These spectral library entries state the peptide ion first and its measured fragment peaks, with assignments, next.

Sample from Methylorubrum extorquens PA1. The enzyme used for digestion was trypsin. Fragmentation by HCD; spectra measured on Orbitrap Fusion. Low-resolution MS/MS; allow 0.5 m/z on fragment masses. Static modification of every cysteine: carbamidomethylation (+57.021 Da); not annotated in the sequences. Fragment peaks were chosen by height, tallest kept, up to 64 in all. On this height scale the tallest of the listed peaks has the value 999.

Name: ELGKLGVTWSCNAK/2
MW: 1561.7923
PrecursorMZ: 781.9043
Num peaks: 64
129.11 248
130.11 84
136.12 186
143.06 151
171.00 82
175.12 103
185.24 122
186.21 221
215.15 84 a2
219.19 104
233.03 86
332.27 92 y3
356.16 95
387.16 89
402.28 124
428.28 130 b4
432.61 112
436.68 195
470.28 109
471.29 86
505.54 97
513.31 97
523.44 170 b5-H2O
529.60 108
541.47 173 b5
565.29 105
592.74 106
602.03 118
628.04 91
629.35 115
631.28 84
632.63 107 y11^2+
641.93 298
645.52 109
658.18 158
661.27 127
668.85 83
670.39 103
676.99 168
680.71 93
683.69 100
686.81 106
697.40 140 b7
722.86 105
739.69 144
740.53 102
741.32 85
746.55 166
747.56 92
761.26 220
762.75 86
763.74 139
764.68 150
765.59 93
773.06 999 p-H2O^2+
774.00 116
775.30 108
817.62 112
858.63 127
866.58 203 y7
965.68 90 y8
1022.68 372 y9
1064.60 125
1135.70 192 y10
ID confidence: 99%

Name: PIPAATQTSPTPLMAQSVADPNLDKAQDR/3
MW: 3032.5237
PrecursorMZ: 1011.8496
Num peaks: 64
169.03 94
175.27 54 y1
183.07 70
211.11 72 b2
240.16 80
314.30 41
343.16 42
379.41 41 b4
434.17 40
440.27 50
451.20 44
504.31 60
529.01 508 y9^2+
535.74 38
541.51 53
552.50 58
617.61 65 y5
639.43 37
691.13 38
716.04 45
721.22 41
733.52 38
746.33 39
751.56 45
755.09 39
759.38 63
775.47 66
778.84 61
794.01 115
795.35 54
808.58 37
811.96 43
829.13 41
837.25 56
867.56 69 b9
869.37 36
874.32 38
894.74 111
904.83 37
930.21 42
936.28 305 y17^2+ or y27-H2O^3+
942.05 999 y27^3+
942.76 254
950.02 36
959.06 44
968.54 44
976.09 46
993.45 80
994.68 55
1002.28 45
1006.49 42
1056.68 193 y9
1084.27 267 y20^2+
1127.74 162 y21^2+
1178.25 145 y22^2+
1233.82 36
1242.32 124 y23^2+
1243.35 51
1292.81 96 y24^2+
1293.67 41
1328.51 81 y25^2+
1372.96 43 b27^2+
1412.68 77
1413.34 74
ID confidence: 98%

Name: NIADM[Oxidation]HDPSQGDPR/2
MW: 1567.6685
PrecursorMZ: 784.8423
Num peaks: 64
157.13 17
175.16 48 y1
183.23 17
200.11 46 a2
228.11 58 b2
230.00 13
254.25 15
255.04 24
272.21 999 y2
273.15 50
299.26 12
366.26 16
414.41 14
452.35 18
469.23 12
505.86 13
516.33 29
544.61 17
572.21 14
578.48 33 y10^2+
586.19 21
647.40 13
666.85 13
671.51 64 y12^2+
706.80 15
713.01 32
714.52 18
716.69 19
721.78 36
725.97 16
732.84 22
738.60 19
744.57 47
749.49 30
750.51 19
752.91 104
753.70 37
755.28 20
756.52 112 y7
763.68 16
770.53 21
776.47 48
778.47 12
796.38 29 b7-NH3
813.47 90 b7
820.53 18
831.13 17
871.77 53
872.92 19
884.58 25
898.30 12
999.38 14
1006.66 22
1008.69 34 y9
1043.78 20
1070.70 21
1071.54 13
1216.66 12
1233.65 105
1279.61 20 b12-H2O
1280.71 42 b12-NH3
1281.61 14 b12-NH3 isotope
1297.72 244 b12
1298.73 73 b12 isotope
ID confidence: 99%

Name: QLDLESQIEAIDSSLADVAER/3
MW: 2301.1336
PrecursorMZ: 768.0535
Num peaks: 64
175.14 186 y1
214.14 95
226.34 88
229.25 147
242.10 74
244.12 125
246.21 82
254.17 86
270.21 76
272.22 74
300.16 96
304.12 117 y2
317.21 151
357.09 90
375.21 215 y3
408.07 136
425.11 116
430.33 143
438.56 92
441.69 72
458.32 105
464.44 124
465.19 72
474.37 276 y4
475.41 79 y4 isotope
520.35 258
528.86 487 b9^2+
529.58 130
531.68 90
543.49 223
552.48 201
555.39 120 b10-H2O^2+
564.61 307 b10^2+
581.37 90 b5-H2O
582.59 132
589.46 532 y5
599.39 209 b5
609.62 99
614.49 185
621.17 76 b11^2+
628.23 77
642.52 75 y6-H2O
660.46 999 y6
661.52 143 y6 isotope
701.59 200
702.66 71
723.52 73
757.23 142
760.95 80
762.18 80 p-H2O^3+
773.54 232 y7
796.61 129
814.49 214 b7
815.68 86 b7 isotope
830.65 110
860.55 224 y8
927.80 173
944.61 265
947.40 123
948.40 87
1056.73 91 b9
1062.65 165 y10
1063.56 147
1127.77 303 b10
ID confidence: 99%

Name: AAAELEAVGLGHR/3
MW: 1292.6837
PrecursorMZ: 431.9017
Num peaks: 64
115.22 449 a2
120.11 142
129.10 120
130.03 76
143.10 452 b2
147.13 126
158.04 66
169.10 76
171.17 65
173.07 196
175.05 197 y1
185.20 73 y3^2+
201.17 408
214.12 63 b3
215.23 204
228.05 72
229.33 62
243.14 119
244.31 83
246.16 137
266.99 70
268.90 73
272.27 99
300.17 70
312.20 74 y2
314.24 172
315.21 91
319.26 154
354.23 68
355.28 64
369.23 307 y3
370.27 116
382.79 87
385.37 109
395.71 124
400.36 71
401.29 77
410.65 97
414.28 65
417.77 73
425.17 123
455.29 67
456.27 67 b5
468.33 63
476.73 103 y9^2+
482.43 137 y4
485.19 84
486.64 63
496.76 70
503.26 68
522.60 64
539.44 999 y5
540.49 408 y5 isotope
541.45 90
585.47 95 b6
588.52 102
638.46 348 y6
639.49 152 y6 isotope
709.64 468 y7
710.63 122 y7 isotope
819.73 127
838.58 116 y8
839.60 118
951.73 61 y9
ID confidence: 99%